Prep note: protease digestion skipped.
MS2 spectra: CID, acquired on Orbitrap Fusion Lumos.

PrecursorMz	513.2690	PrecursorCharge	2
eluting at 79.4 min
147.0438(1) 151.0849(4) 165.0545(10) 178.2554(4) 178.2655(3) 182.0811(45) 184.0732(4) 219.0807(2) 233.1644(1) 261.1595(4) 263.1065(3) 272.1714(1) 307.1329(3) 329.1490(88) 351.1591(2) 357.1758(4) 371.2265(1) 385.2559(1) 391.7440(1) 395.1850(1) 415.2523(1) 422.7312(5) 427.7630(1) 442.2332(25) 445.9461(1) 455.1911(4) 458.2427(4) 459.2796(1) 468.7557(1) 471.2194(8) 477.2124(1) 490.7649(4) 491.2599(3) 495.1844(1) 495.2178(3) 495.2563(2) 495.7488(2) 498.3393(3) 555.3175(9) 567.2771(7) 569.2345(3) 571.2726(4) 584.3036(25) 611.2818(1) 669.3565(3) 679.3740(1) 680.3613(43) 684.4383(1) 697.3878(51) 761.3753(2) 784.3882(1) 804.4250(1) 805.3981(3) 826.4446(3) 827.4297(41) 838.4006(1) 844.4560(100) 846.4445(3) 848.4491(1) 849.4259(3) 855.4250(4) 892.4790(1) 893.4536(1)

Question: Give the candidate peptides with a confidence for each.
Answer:
* AVADNLLFY [0.99]

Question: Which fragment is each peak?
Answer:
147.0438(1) [none] 151.0849(4) [none] 165.0545(10) [none] 178.2554(4) [none] 178.2655(3) [none] 182.0811(45) [y1] 184.0732(4) [none] 219.0807(2) [none] 233.1644(1) [internal LF-CO] 261.1595(4) [internal LF] 263.1065(3) [none] 272.1714(1) [none] 307.1329(3) [none] 329.1490(88) [y2] 351.1591(2) [none] 357.1758(4) [b4] 371.2265(1) [none] 385.2559(1) [none] 391.7440(1) [none] 395.1850(1) [none] 415.2523(1) [none] 422.7312(5) [none] 427.7630(1) [none] 442.2332(25) [y3] 445.9461(1) [none] 455.1911(4) [none] 458.2427(4) [none] 459.2796(1) [none] 468.7557(1) [none] 471.2194(8) [b5] 477.2124(1) [none] 490.7649(4) [none] 491.2599(3) [none] 495.1844(1) [none] 495.2178(3) [none] 495.2563(2) [none] 495.7488(2) [none] 498.3393(3) [none] 555.3175(9) [y4] 567.2771(7) [b6-NH3] 569.2345(3) [none] 571.2726(4) [none] 584.3036(25) [b6] 611.2818(1) [none] 669.3565(3) [y5] 679.3740(1) [b7-H2O] 680.3613(43) [b7-NH3] 684.4383(1) [none] 697.3878(51) [b7] 761.3753(2) [none] 784.3882(1) [y6] 804.4250(1) [none] 805.3981(3) [none] 826.4446(3) [b8-H2O] 827.4297(41) [b8-NH3] 838.4006(1) [y7-NH3] 844.4560(100) [b8] 846.4445(3) [none] 848.4491(1) [none] 849.4259(3) [none] 855.4250(4) [y7] 892.4790(1) [none] 893.4536(1) [none]